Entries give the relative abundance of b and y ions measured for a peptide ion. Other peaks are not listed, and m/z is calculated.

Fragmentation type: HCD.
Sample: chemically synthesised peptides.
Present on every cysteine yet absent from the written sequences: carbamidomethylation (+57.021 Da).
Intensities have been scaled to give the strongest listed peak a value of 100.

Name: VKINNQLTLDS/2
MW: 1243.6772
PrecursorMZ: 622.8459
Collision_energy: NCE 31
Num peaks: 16
106.050 24 y(1)+
221.077 100 y(2)+
228.171 34 b(2)+
334.161 18 y(3)+
341.255 11 b(3)+
349.203 14 b(6)++
405.745 7 b(7)++
435.209 9 y(4)+
455.298 8 b(4)+
456.269 28 b(8)++
548.293 6 y(5)+
697.399 37 b(6)+
810.483 62 b(7)+
911.531 62 b(8)+
1024.615 31 b(9)+
1139.642 11 b(10)+

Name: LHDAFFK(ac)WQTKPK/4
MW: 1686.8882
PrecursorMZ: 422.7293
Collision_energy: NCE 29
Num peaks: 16
147.113 16 y(1)+
244.166 59 y(2)+
251.150 29 b(2)+
319.855 10 y(7)+++
366.177 56 b(3)+
368.878 11 y(8)+++
372.261 10 y(3)+
394.227 24 y(6)++
437.214 68 b(4)+
473.308 29 y(4)+
479.279 100 y(7)++
552.814 42 y(8)++
584.283 51 b(5)+
601.367 28 y(5)+
731.351 13 b(6)+
787.446 53 y(6)+

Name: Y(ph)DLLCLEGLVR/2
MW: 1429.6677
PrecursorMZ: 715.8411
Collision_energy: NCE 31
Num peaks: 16
175.119 8 y(1)+
274.187 6 y(2)+
359.064 19 b(2)+
387.271 2 y(3)+
423.729 2 y(7)++
444.293 25 y(4)+
472.148 25 b(3)+
480.271 2 y(8)++
573.336 25 y(5)+
585.232 4 b(4)+
686.420 36 y(6)+
745.263 3 b(5)+
846.450 100 y(7)+
959.534 38 y(8)+
1072.618 8 y(9)+
1187.645 1 y(10)+

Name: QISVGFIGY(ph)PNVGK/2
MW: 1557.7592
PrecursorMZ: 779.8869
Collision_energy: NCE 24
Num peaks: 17
147.113 7 y(1)+
204.134 18 y(2)+
242.150 27 b(2)+
329.182 18 b(3)+
428.250 5 b(4)+
485.272 6 b(5)+
514.298 34 y(5)+
615.800 7 y(11)++
659.316 21 y(12)++
745.424 16 b(7)+
757.328 16 y(6)+
814.349 100 y(7)+
927.434 50 y(8)+
1074.502 25 y(9)+
1131.523 95 y(10)+
1230.592 22 y(11)+
1317.624 58 y(12)+

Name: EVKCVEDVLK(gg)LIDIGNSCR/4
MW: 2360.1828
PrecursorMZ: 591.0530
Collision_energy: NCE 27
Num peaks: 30
175.119 3 y(1)+
229.118 10 b(2)+
268.616 2 y(4)++
297.127 4 y(5)++
335.150 5 y(2)+
353.669 8 y(6)++
422.182 21 y(3)+
430.695 3 b(7)++
467.724 2 y(8)++
480.229 4 b(8)++
517.244 5 b(4)+
536.225 29 y(4)+
593.246 100 y(5)+
616.312 5 b(5)+
645.335 31 y(10)++
657.840 7 b(10)++
701.877 31 y(11)++
706.330 19 y(6)+
714.382 10 b(11)++
745.355 4 b(6)+
751.411 3 y(12)++
770.924 3 b(12)++
808.925 7 y(13)++
821.357 35 y(7)+
828.437 16 b(13)++
860.382 17 b(7)+
934.441 14 y(8)+
959.450 11 b(8)+
1047.525 11 y(9)+
1072.534 6 b(9)+

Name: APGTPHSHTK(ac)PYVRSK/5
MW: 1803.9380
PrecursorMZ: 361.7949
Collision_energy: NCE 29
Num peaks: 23
147.113 6 y(1)+
169.097 2 b(2)+
234.145 2 y(2)+
340.866 2 y(8)+++
375.219 50 y(6)++
385.196 2 b(11)+++
390.246 12 y(3)+
415.563 5 y(10)+++
460.272 6 y(7)++
461.249 8 y(11)+++
489.314 44 y(4)+
493.600 11 y(12)+++
577.291 14 b(11)++
579.325 5 y(9)++
622.841 11 y(10)++
652.378 45 y(5)+
691.370 10 y(11)++
739.897 8 y(12)++
749.430 100 y(6)+
919.536 6 y(7)+
1020.584 7 y(8)+
1157.643 2 y(9)+
1244.675 2 y(10)+